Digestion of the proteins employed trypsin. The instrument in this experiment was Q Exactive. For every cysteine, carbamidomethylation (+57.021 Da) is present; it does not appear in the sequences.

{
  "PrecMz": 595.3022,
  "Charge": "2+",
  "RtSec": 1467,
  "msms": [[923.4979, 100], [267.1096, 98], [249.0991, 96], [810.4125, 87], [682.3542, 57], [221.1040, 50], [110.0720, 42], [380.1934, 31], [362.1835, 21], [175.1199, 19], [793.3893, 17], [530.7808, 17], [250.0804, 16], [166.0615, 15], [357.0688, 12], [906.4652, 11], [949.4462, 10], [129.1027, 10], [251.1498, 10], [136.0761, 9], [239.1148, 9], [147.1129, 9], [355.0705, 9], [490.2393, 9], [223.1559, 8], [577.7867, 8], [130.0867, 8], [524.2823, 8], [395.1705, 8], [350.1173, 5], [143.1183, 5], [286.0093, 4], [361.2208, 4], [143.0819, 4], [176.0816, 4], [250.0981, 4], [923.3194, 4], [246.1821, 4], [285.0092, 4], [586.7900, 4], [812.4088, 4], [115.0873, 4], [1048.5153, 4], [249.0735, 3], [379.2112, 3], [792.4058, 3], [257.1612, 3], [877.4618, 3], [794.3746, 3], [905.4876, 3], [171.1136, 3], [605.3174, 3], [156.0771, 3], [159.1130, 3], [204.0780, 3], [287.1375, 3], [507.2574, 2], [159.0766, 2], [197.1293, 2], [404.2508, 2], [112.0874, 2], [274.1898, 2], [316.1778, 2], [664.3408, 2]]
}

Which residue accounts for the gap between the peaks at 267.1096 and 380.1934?
Peak-to-peak difference 113.0838; matches leucine or isoleucine (L/I), residue mass 113.0841.

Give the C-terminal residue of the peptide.
The residue is arginine (R).

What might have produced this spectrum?
#1 EHLQSAYSVR, 99%

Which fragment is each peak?
y8 at 923.4979 | b2 at 267.1096 | b2-H2O at 249.0991 | y7 at 810.4125 | y6 at 682.3542 | immonium H at 110.0720 | b3 at 380.1934 | b3-H2O at 362.1835 | y1 at 175.1199 | y7-NH3 at 793.3893 | y9(2+) at 530.7808 | y8-NH3 at 906.4652 | internal HL at 251.1498 | immonium Y at 136.0761 | a2 at 239.1148 | b4-H2O at 490.2393 | internal HL-CO at 223.1559 | y4 at 524.2823 | y3 at 361.2208 | precursor-NH3(2+) at 586.7900 | internal HLQ at 379.2112 | y7-H2O at 792.4058 | y2-NH3 at 257.1612 | y8-H2O at 905.4876 | internal QSA at 287.1375 | y4-NH3 at 507.2574 | internal SA at 159.0766 | immonium R-NH3 at 112.0874 | y2 at 274.1898 | y6-H2O at 664.3408

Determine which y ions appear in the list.
y1, y2, y3, y4, y6, y7, y8 and y9.

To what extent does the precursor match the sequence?
The m/z should be 595.3016 in theory, so the error is +0.9 ppm.